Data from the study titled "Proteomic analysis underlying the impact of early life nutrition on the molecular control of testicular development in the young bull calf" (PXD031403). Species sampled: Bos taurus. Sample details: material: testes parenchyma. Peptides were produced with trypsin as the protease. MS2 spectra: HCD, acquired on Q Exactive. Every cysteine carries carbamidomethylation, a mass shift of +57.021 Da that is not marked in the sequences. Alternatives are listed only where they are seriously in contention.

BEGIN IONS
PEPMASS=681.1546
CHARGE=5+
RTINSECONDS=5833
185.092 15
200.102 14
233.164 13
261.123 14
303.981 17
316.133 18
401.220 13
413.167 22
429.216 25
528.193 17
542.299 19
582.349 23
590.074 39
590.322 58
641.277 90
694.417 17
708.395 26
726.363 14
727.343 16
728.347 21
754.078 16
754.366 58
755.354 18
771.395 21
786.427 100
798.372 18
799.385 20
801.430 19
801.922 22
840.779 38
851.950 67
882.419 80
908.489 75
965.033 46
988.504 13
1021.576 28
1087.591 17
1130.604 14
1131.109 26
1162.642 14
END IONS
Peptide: LPEADDIQYPSMLLLTADHDDRVVPLHSLK, fairly confident
Molecular formula: C151H241N39O48S; Calculated monoisotopic mass: 3400.7337 Da; Mass error: +0.9 ppm; Explained intensity: 72%; Cleavages seen: 13 of 29; From protein: Prolyl endopeptidase (PREP, A0A3Q1MW92); Protein positions: 643-672; Taxon: Bos taurus
Peak identities:
694.417 → y6
582.349 → y10 2+
708.395 → y12 2+
801.430 → y14 2+
851.950 → y15 2+
908.489 → y16 2+
965.033 → y17 2+
1021.576 → y18 2+
1130.604 → y20 2+
754.078 → y20 3+
786.427 → y21 3+
840.779 → y22 3+
641.277 → b6
754.366 → b7
882.419 → b8
726.363 → a7
185.092 → PS internal
261.123 → YP internal
316.133 → PSM internal
413.167 → PEAD internal
429.216 → PSML internal
528.193 → PEADD internal
542.299 → PSMLL internal
1131.109 → y20 2+ iso1